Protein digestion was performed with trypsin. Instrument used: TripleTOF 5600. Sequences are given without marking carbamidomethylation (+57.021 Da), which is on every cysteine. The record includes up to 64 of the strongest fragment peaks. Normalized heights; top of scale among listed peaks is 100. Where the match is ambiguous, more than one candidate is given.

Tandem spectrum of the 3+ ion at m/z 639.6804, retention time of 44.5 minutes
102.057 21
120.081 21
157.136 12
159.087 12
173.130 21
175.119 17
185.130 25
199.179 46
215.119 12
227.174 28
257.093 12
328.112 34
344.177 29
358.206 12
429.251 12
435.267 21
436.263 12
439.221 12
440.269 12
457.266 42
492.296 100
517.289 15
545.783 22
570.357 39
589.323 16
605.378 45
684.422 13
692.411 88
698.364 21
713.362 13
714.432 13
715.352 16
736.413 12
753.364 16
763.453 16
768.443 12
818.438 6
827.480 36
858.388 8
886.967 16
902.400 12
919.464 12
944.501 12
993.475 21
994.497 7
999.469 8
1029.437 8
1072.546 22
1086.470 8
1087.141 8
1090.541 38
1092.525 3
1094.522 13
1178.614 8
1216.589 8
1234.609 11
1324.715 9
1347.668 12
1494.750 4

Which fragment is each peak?
102.057 (imm E); 120.081 (imm F); 175.119 (y1); 199.179 (a2); 227.174 (b2); 328.112 (internal-PDD); 435.267 (y3); 457.266 (b4); 492.296 (y4); 545.783 (y10^2); 570.357 (b5); 605.378 (y5); 692.411 (y6); 763.453 (y7); 827.480 (b8); 1072.546 (y10-H2O); 1090.541 (y10); 1216.589 (y12-H2O); 1234.609 (y12); 1347.668 (y13)

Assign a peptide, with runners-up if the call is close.
LITELLGSPDDASLGFLR, probability 99%

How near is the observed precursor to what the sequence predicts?
Against the calculated m/z of 639.6824, the error is -3.2 ppm.

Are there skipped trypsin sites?
None.

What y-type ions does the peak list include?
y1, y3, y4, y5, y6, y7, y10, y12 and y13.

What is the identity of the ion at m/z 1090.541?
The peak at m/z 1090.541 is assigned to y10, which represents the last 10 residues (PDDASLGFLR), charge 1+.